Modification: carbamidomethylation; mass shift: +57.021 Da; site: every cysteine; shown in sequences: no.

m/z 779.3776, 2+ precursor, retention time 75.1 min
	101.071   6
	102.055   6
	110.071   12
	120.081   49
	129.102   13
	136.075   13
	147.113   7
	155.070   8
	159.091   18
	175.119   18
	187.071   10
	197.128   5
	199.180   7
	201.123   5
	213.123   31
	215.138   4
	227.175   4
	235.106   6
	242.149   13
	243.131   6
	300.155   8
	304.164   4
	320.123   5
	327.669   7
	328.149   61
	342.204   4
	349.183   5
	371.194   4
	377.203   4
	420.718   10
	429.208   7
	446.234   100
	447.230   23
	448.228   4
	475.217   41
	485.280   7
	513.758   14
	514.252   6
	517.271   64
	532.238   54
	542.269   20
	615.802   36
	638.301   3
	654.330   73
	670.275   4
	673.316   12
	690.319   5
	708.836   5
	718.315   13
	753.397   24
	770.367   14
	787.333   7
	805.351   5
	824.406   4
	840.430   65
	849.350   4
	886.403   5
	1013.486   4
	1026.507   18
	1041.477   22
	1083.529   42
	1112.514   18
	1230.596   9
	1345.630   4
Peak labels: 175.119 is y1, 349.183 is y3, 446.234 is y4, 517.271 is y5, 654.330 is y6, 753.397 is y7, 377.203 is y7 2+, 840.430 is y8, 420.718 is y8 2+, 1026.507 is y9, 513.758 is y9 2+, 1083.529 is y10, 542.269 is y10 2+, 1230.596 is y11, 615.802 is y11 2+, 1345.630 is y12, 673.316 is y12 2+, 708.836 is y13 2+, 213.123 is b2, 328.149 is b3, 475.217 is b4, 532.238 is b5, 718.315 is b6, 805.351 is b7, 1041.477 is b9, 1112.514 is b10, 429.208 is y4-NH3, 787.333 is b7-H2O, 886.403 is b8-H2O, 300.155 is a3, 690.319 is a6, 1013.486 is a9, 770.367 is prec-H2O 2+, 187.071 is internal AD, 320.123 is internal DFG, 110.071 is imm. H, 120.081 is imm. F, 159.091 is imm. W
Peptide matches:
1. [+27.9949]-IADFGWSVHAPSSR: probable, 90%
Mods: formylation on the N-terminus
Calculated mass: 1556.7372 Da
Mass error: +2.2 ppm
Share of listed intensity explained: 84%
Bonds covered: 12 of 13
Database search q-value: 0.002
Protein match: Aurora kinase A (AURKA, O14965)
Protein's organism: Homo sapiens
Residues the ladder does not order: none

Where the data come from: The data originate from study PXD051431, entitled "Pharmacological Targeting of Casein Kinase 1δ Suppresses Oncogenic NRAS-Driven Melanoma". The sample material stems from Homo sapiens. The study asks how oncogenic NRAS Q61 mutants are stabilised in melanoma and identifies CK1δ and the deubiquitinase USP46 as regulators. Tandem affinity purification coupled to mass spectrometry was used to find interactors of FLAG-S-tagged NRAS Q61R and USP46, compared with an empty vector control, in melanoma cells. The sample: material: cells; treatment: bait: FLAG-S-USP46; extract: tandem affinity purification (anti-FLAG then S-protein). Proteins were digested with trypsin. These are HCD spectra acquired on Q Exactive.